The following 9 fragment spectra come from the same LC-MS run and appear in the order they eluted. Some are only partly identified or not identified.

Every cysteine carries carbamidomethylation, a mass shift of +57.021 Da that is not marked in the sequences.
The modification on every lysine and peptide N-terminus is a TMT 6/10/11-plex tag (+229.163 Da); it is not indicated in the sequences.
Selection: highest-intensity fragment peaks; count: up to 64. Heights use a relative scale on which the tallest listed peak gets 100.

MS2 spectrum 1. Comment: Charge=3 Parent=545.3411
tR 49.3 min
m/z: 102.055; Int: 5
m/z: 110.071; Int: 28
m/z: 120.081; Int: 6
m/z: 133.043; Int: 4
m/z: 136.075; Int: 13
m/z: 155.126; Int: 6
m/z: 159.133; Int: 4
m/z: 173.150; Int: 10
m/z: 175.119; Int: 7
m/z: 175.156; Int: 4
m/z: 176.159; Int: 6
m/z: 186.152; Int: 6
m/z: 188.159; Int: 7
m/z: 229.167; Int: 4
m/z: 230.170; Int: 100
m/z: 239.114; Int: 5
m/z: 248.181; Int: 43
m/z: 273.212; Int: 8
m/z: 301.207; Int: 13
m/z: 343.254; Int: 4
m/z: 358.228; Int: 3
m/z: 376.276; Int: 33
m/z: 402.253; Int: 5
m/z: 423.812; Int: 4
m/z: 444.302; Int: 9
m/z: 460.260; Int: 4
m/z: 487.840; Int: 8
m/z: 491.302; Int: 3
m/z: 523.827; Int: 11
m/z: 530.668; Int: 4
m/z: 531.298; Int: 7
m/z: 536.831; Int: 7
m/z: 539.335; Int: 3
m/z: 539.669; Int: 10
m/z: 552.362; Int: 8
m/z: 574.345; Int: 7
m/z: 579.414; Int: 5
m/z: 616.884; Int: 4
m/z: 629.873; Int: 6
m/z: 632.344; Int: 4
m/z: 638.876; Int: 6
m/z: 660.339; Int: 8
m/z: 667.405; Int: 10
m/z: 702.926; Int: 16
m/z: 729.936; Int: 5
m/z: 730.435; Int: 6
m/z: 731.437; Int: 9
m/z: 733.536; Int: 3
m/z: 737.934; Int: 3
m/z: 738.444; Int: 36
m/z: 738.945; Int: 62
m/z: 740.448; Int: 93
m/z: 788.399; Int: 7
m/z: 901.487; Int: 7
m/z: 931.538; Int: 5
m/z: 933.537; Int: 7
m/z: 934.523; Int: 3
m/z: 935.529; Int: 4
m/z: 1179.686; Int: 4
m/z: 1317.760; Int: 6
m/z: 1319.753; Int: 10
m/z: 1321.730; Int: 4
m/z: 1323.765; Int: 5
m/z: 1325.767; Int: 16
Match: none found
Measured neutral mass: 1633.001 Da

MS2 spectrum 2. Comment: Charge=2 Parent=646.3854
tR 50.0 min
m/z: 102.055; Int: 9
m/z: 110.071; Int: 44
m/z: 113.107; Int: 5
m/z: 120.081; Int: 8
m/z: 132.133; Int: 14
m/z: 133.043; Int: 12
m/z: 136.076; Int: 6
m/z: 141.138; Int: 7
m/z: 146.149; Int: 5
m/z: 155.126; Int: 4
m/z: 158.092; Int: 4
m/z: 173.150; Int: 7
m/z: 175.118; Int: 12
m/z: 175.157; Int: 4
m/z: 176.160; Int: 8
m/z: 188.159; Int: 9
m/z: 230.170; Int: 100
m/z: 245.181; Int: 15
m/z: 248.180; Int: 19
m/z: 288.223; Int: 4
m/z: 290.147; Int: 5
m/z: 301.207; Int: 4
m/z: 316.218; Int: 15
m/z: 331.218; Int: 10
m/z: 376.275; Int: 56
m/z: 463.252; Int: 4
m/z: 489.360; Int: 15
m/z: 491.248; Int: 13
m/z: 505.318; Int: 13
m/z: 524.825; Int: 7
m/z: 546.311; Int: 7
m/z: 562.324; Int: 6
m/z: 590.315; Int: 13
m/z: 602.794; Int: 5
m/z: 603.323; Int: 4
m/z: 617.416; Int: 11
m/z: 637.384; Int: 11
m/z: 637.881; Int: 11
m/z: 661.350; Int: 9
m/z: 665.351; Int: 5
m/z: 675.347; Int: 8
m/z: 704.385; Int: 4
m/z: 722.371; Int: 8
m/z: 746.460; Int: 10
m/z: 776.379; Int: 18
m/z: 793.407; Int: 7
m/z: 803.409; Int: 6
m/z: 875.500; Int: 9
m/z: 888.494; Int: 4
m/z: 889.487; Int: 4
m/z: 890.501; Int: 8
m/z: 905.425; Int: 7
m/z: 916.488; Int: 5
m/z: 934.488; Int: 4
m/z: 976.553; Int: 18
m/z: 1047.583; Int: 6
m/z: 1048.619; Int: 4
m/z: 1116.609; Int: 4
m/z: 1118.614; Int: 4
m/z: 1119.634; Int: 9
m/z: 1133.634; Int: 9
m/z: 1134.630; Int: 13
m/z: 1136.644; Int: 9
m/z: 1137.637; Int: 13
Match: TSQEGALK
How sure: weak
Measured neutral mass: 1290.756 Da
Explained peaks: y1 at 376.275 | y2 at 489.360 | y4 at 617.416 | y5 at 746.460 | b1 at 331.218 | b3 at 546.311 | b4 at 675.347 | b6 at 803.409 | b7 at 916.488 | a7 at 888.494 | precursor-H2O++ at 637.384 | imm(E) at 102.055 | tag ion at 230.170 | precursor-H2O++ isotope at 637.881

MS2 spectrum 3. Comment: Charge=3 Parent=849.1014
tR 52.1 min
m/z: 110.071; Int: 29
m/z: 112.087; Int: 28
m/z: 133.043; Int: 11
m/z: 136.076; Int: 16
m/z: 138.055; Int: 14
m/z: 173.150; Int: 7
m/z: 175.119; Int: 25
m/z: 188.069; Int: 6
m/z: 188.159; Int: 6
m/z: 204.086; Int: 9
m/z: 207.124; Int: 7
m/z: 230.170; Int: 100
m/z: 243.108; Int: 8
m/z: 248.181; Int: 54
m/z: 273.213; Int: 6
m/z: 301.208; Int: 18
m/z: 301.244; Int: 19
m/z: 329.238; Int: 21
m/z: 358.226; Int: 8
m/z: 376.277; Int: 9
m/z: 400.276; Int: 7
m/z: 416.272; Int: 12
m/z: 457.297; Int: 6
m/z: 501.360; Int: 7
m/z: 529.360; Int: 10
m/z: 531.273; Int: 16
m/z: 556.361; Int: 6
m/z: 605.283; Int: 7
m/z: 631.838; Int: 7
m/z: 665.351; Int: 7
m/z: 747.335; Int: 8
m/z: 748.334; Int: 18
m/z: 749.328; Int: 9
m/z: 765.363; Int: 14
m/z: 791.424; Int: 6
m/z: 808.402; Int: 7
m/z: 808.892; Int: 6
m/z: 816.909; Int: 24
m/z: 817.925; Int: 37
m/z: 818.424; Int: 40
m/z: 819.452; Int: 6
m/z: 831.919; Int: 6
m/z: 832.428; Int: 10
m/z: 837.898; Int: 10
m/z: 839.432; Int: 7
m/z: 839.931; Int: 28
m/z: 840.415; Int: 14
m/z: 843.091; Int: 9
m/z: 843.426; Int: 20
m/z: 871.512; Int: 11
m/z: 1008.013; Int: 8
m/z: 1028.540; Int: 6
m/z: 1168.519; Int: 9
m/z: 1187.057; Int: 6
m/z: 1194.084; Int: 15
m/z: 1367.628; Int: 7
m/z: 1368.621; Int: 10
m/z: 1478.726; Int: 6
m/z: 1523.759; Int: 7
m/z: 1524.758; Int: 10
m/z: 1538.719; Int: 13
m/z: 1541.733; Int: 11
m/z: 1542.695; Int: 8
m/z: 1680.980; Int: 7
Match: AVGVSIDCSKCHNQPCVR
How sure: moderate
Measured neutral mass: 2544.282 Da
Explained peaks: y1 at 175.119 | y4 at 531.273 | y11++ at 837.898 | b1 at 301.208 | b2 at 400.276 | b3 at 457.297 | b4 at 556.361 | b7 at 871.512 | b11++ at 818.424 | b14++ at 1008.013 | a1 at 273.213 | precursor-H2O+++ at 843.091 | precursor-NH3+++ at 843.426 | int(CSKC) at 765.363 | imm(H) at 110.071 | imm(R-NH3) at 112.087 | imm(C(cam)) at 133.043 | tag ion at 230.170

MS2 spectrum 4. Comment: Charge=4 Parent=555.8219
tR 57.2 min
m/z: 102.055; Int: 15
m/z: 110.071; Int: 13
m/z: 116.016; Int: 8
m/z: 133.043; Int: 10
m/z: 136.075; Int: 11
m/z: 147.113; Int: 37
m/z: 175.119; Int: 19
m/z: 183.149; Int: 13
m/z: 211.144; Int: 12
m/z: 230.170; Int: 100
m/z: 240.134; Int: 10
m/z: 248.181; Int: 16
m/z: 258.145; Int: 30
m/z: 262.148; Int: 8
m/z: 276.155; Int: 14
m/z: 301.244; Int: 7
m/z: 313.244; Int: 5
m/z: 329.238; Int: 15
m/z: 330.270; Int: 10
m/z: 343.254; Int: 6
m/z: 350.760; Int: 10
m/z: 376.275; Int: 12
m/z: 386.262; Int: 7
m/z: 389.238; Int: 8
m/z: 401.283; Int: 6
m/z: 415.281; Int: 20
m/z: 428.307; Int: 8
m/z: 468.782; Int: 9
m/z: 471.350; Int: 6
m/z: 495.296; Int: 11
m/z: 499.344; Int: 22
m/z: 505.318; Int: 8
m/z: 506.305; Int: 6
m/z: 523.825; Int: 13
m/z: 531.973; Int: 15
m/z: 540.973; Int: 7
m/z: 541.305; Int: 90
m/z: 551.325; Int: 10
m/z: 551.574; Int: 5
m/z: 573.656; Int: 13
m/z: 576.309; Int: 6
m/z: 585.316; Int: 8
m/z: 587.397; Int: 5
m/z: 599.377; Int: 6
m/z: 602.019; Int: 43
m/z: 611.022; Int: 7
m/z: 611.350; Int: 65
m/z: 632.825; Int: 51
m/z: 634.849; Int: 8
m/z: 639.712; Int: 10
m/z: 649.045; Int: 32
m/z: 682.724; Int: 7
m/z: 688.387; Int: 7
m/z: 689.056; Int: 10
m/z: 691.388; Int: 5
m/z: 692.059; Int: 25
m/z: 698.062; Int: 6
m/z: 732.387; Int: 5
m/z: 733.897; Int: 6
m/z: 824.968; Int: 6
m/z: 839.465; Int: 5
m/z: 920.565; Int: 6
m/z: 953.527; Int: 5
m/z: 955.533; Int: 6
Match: no reliable match
Measured neutral mass: 2219.258 Da

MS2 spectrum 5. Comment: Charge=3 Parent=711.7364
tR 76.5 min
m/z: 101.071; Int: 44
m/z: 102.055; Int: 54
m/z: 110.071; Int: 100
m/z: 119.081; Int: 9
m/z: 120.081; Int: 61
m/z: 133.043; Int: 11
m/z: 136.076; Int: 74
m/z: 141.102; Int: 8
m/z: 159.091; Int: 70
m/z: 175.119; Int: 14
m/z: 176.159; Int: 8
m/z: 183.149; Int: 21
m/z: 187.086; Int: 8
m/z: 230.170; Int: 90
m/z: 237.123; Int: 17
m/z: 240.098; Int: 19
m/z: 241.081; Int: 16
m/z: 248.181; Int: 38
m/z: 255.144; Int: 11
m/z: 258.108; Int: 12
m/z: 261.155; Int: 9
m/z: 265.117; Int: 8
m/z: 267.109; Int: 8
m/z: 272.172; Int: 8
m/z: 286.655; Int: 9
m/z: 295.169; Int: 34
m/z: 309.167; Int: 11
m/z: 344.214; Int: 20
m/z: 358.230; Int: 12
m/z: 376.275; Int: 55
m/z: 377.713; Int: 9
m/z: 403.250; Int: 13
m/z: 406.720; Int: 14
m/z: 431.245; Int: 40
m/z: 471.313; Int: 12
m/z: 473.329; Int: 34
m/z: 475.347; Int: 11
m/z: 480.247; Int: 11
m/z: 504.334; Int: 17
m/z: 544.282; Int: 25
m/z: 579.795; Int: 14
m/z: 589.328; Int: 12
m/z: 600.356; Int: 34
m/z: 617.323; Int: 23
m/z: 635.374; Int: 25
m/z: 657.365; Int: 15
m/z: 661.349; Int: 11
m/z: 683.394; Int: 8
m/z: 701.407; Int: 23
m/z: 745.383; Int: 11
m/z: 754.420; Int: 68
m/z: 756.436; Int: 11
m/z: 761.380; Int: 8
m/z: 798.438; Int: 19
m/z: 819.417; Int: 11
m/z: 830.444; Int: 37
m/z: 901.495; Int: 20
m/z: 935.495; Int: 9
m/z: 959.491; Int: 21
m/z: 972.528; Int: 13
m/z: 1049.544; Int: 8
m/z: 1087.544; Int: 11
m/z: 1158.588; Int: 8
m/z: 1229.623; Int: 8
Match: no reliable match
Measured neutral mass: 2132.187 Da
Part of the spectrum fits: QLETEEQAAFPLGGASPR (3+, m/z 710.71): y1 at 175.119 | y2 at 272.172 | b2 at 471.313 | y6 at 544.282 | b3 at 600.356 | y7 at 657.365 | b4 at 701.407 | y8 at 754.420 | b5 at 830.444 | y9 at 901.495 | b6 at 959.491 | y10 at 972.528 | b7 at 1087.544 | b8 at 1158.588 | b9 at 1229.623

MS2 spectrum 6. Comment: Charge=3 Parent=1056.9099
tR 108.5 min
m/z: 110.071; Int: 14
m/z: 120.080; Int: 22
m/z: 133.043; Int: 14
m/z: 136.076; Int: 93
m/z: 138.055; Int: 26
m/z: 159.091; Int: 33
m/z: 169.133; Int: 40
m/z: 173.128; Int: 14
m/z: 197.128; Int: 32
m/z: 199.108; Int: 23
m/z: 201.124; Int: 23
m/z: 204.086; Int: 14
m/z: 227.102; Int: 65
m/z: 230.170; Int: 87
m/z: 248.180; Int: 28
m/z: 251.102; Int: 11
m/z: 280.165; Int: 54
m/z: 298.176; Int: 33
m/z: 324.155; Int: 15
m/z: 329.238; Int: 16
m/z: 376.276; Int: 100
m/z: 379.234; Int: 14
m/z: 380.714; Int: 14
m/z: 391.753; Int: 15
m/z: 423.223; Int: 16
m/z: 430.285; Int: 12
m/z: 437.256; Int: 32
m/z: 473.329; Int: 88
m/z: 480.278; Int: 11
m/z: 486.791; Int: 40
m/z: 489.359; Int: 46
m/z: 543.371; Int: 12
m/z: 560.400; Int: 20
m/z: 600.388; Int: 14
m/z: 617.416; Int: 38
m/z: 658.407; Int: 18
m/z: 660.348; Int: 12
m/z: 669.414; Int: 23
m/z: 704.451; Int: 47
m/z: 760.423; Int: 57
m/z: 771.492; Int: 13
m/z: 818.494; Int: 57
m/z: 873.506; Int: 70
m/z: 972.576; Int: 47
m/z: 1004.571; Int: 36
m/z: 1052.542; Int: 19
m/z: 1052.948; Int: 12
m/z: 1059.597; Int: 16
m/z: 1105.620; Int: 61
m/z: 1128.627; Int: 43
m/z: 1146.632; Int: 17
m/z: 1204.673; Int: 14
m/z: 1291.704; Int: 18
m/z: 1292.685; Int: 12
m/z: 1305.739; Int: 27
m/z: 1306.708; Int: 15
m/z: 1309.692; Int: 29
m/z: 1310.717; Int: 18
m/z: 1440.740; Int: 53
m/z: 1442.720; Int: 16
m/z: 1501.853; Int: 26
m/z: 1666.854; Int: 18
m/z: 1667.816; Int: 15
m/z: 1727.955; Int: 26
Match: not identified
Measured neutral mass: 3167.708 Da

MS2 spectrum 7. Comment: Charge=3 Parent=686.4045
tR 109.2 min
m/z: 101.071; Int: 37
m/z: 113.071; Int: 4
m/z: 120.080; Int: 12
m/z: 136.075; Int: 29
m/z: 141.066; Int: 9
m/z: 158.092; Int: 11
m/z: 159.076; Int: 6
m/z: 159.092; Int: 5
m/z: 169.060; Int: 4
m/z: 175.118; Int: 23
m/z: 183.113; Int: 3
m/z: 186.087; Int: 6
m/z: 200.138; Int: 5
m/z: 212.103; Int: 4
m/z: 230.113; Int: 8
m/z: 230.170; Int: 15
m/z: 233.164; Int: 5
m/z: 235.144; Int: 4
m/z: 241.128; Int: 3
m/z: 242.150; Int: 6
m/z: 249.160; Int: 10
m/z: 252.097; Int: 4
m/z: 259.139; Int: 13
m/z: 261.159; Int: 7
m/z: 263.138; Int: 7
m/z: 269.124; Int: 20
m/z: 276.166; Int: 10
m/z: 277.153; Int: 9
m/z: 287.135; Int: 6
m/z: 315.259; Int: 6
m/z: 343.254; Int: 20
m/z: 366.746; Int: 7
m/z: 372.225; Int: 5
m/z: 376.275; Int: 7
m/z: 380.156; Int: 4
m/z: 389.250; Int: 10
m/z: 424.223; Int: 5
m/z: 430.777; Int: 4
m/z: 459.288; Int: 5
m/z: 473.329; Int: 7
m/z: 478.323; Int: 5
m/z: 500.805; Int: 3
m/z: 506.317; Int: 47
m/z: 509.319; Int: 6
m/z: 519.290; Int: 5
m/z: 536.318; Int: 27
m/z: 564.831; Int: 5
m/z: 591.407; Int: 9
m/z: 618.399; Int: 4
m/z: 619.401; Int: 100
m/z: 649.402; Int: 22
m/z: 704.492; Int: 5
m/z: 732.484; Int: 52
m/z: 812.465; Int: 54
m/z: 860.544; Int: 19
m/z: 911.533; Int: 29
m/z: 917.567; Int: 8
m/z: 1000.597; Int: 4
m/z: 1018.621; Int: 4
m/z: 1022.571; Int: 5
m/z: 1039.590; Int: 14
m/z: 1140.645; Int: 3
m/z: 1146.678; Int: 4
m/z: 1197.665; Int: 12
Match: LYLIQGTQVYIFLTR
How sure: very strong
Precursor error: -0.3 ppm
Matched intensity: 90%
Backbone bonds with an ion: 14 of 14
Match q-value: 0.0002
Protein's organism: Bos taurus
Measured neutral mass: 2056.192 Da
Residues the ladder does not order: none
Explained peaks: y1 at 175.118 | y2 at 276.166 | y3 at 389.250 | y4 at 536.318 | y5 at 649.402 | y6 at 812.465 | y7 at 911.533 | y8 at 1039.590 | y9 at 1140.645 | y10 at 1197.665 | b1 at 343.254 | b2 at 506.317 | b3 at 619.401 | b4 at 732.484 | b5 at 860.544 | b6 at 917.567 | b7 at 1018.621 | b8 at 1146.678 | y1-NH3 at 158.092 | y2-NH3 at 259.139 | y3-NH3 at 372.225 | y4-NH3 at 519.290 | y8-NH3 at 1022.571 | b7-H2O at 1000.597 | a1 at 315.259 | a2 at 478.323 | a3 at 591.407 | a4 at 704.492 | int(GT-H2O) at 141.066 | int(GT) at 159.076 | int(QG) at 186.087 | int(TQ-H2O) at 212.103 | int(TQ) at 230.113 | int(IF-CO) at 233.164 | int(VY-CO) at 235.144 | int(IQ) at 242.150 | int(YL-CO) at 249.160 | int(IF) at 261.159 | int(VY) at 263.138 | int(QGT-H2O) at 269.124 | int(YL) at 277.153 | int(QGT) at 287.135 | int(YIF) at 424.223 | imm(Q) at 101.071 | imm(F) at 120.080 | imm(Y) at 136.075 | tag ion at 230.170

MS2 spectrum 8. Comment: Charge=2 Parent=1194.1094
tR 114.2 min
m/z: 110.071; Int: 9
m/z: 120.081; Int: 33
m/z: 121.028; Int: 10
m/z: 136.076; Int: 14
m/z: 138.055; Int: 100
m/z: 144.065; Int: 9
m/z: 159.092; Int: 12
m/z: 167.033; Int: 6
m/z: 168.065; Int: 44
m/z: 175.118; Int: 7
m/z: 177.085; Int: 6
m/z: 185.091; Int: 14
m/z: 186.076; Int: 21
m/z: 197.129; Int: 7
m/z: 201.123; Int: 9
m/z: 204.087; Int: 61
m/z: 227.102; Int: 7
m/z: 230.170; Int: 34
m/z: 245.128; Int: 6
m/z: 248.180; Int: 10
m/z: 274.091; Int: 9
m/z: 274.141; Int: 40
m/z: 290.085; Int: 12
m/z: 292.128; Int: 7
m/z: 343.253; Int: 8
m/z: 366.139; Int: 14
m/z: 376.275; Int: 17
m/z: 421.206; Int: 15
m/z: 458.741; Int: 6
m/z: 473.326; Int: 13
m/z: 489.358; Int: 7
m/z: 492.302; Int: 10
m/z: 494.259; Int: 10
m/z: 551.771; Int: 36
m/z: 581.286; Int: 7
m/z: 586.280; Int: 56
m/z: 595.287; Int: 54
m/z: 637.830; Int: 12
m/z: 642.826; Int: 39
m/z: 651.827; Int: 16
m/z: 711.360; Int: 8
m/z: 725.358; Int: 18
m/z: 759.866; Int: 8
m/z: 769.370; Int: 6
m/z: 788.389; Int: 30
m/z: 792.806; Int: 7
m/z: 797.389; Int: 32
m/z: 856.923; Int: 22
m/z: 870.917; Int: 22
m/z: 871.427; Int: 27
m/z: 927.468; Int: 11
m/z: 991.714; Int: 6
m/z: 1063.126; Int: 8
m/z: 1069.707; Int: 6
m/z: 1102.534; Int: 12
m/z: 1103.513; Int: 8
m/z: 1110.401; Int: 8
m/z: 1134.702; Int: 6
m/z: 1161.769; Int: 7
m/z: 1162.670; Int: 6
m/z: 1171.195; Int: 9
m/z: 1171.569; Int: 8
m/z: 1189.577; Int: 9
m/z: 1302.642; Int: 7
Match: IYHGSEADSIFSGFLIFPSA
How sure: very strong
Precursor error: -0.2 ppm
Matched intensity: 34%
Backbone bonds with an ion: 11 of 19
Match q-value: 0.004
Protein's organism: Bos taurus
Measured neutral mass: 2386.204 Da
Residues the ladder does not order: Y2-D8, S12-G13, S19-A20
Explained peaks: y2 at 177.085 | y3 at 274.141 | y4 at 421.206 | b1 at 343.253 | b8 at 1102.534 | b9 at 1189.577 | b10 at 1302.642 | b10++ at 651.827 | b11++ at 725.358 | b13++ at 797.389 | b14++ at 870.917 | b15++ at 927.468 | b9-H2O at 1171.569 | b10-H2O++ at 642.826 | b12-H2O++ at 759.866 | b13-H2O++ at 788.389 | int(FSG) at 292.128 | imm(H) at 110.071 | imm(F) at 120.081 | imm(Y) at 136.076 | tag ion at 230.170

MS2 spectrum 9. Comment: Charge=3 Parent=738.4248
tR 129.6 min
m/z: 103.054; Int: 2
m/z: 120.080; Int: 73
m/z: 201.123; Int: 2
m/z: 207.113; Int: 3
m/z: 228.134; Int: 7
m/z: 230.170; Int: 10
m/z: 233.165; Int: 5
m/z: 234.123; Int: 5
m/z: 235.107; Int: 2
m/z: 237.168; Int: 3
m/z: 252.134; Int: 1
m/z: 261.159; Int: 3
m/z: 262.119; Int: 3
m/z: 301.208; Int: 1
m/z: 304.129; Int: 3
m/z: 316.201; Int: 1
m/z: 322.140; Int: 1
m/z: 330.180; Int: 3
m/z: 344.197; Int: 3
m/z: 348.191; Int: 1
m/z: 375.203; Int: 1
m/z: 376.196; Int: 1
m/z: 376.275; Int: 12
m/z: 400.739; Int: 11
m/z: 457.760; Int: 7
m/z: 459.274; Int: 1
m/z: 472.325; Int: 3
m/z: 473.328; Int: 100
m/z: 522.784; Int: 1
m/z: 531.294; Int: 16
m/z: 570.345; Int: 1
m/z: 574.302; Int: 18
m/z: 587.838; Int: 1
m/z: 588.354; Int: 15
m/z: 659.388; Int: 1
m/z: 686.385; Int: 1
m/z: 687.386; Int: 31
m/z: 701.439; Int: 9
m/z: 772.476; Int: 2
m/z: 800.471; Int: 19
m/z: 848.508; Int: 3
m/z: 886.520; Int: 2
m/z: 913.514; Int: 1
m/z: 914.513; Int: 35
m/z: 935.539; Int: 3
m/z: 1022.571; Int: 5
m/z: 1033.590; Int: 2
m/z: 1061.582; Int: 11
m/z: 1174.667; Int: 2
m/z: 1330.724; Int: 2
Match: unidentified
Measured neutral mass: 2212.253 Da

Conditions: Source species: Bos taurus. The study asked whether the serum proteome of dairy cows reveals biomarkers of retained placenta. Serum collected 12-24 h after calving from 9 cows with retained placenta and 6 with physiologic puerperium was compared by TMT-labelled LC-MS/MS, with each run holding five samples plus a pooled internal standard. Experimental condition: material: serum; time: 12-24 h after calving; mixed groups: retained placenta and physiologic puerperium samples plus pooled internal standard. Proteins were digested with trypsin. Run on Q Exactive.